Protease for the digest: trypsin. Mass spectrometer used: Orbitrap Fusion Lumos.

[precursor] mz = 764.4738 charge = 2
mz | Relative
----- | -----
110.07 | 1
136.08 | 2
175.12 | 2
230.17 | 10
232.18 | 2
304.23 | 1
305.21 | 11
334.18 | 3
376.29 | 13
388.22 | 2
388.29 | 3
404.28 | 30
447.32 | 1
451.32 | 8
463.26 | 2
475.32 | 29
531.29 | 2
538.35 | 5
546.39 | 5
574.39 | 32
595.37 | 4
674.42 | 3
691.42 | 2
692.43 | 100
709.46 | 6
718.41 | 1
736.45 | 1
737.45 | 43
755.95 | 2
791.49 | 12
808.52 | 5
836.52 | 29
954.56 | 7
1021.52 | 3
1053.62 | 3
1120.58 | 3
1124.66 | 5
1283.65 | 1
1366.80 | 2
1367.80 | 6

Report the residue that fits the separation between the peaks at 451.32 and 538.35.
The step is 87.03; serine (S) has residue mass 87.03 and matches it.

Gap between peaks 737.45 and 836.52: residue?
The spacing comes out at 99.07. That corresponds to valine (V), residue mass 99.07.

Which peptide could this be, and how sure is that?
- [TMTpro]-VAVYVPGSK[TMTpro]: 99%

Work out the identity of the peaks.
Y immonium = 136.08 | whole tag = 305.21 | internal AVY = 334.18 | a1 = 376.29 | b1 = 404.28 | a2 = 447.32 | y1 = 451.32 | b2 = 475.32 | y2 = 538.35 | a3 = 546.39 | b3 = 574.39 | y3 = 595.37 | y4-H2O = 674.42 | y4 = 692.43 | a4 = 709.46 | b4 = 737.45 | y5 = 791.49 | a5 = 808.52 | b5 = 836.52 | y6 = 954.56 | y7 = 1053.62 | y8 = 1124.66

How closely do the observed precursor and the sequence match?
Calculated m/z 764.4732 implies an error of +0.8 ppm.

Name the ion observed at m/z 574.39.
The peak at m/z 574.39 is assigned to b3, which represents the first 3 residues (VAV), charge 1+.

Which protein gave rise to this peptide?
Eukaryotic translation initiation factor 2A (Eif2a, Q8BJW6), residues 184 to 192.